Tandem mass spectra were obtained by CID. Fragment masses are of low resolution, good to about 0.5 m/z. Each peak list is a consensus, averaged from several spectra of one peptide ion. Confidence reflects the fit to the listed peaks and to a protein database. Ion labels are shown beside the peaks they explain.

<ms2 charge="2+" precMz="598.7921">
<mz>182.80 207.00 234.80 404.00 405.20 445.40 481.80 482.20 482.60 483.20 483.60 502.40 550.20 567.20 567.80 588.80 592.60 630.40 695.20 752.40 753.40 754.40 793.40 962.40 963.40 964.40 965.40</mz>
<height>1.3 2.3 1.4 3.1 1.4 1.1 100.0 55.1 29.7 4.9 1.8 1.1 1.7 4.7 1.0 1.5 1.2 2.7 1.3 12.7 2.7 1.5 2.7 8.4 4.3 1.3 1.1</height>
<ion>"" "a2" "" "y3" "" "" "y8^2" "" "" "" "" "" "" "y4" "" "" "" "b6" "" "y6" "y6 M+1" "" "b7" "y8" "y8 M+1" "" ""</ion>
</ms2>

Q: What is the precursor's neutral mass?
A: Mass (neutral) 1195.570 Da, computed as (m/z − 1.00728) × 2.

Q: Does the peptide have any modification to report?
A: Yes, modified as follows: carbamidomethylation on C9.

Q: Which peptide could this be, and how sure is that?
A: AYPIGQYPC[Carbamidomethyl]K
Est. probability: 0.99